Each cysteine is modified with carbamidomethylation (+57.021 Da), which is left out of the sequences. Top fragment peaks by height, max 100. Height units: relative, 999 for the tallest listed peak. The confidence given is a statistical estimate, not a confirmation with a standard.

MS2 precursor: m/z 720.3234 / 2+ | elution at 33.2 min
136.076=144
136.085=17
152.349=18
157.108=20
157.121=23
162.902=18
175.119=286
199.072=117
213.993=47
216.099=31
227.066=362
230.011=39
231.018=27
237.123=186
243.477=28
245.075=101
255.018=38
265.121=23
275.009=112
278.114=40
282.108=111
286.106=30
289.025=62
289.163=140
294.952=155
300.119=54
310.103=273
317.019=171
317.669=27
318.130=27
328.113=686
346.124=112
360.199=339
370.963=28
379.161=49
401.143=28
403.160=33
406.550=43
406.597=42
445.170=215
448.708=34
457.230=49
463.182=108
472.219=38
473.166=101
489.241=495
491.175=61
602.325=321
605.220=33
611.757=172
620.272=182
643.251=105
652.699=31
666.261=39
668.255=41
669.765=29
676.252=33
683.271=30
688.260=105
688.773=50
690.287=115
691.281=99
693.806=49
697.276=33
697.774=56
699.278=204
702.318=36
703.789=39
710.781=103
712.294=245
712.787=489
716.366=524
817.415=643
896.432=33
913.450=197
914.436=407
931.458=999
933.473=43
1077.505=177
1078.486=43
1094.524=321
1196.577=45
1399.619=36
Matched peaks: 175.119 -> y(1) +R, 289.163 -> y(2) +N, 360.199 -> y(3) +A, 489.241 -> y(4) +E, 602.325 -> y(5) +I, 716.366 -> y(6) +N, 817.415 -> y(7) +T, 931.458 -> y(8) +N, 1094.524 -> y(9) +Y, 245.075 -> b(2) +(ac)-SD, 346.124 -> b(3) +T, 157.108 -> y(1)-H2O, 472.219 -> y(4)-NH3, 913.450 -> y(8)-H2O, 914.436 -> y(8)-NH3, 457.230 -> y(8)-H2O++, 1077.505 -> y(9)-NH3, 227.066 -> b(2)-H2O, 328.113 -> b(3)-H2O, 491.175 -> b(4)-H2O, 605.220 -> b(5)-H2O, 318.130 -> a(3), 216.099 -> internal NT, 278.114 -> internal YN, 379.161 -> internal TYN, 136.076 -> imm(Y)
Potential peptides:
1. (ac)-SDTYNTNIEANR (99%)
PTMs: acetylation on the N-terminus
Calculated mass: 1438.6325 Da
Precursor mass error: -0.1 ppm
Bond coverage: 10 of 11
Taxon: Homo sapiens
Measured neutral mass: 1438.632 Da

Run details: The sample material stems from Homo sapiens. Protein digestion was performed with trypsin. Precursor fragmentation: HCD.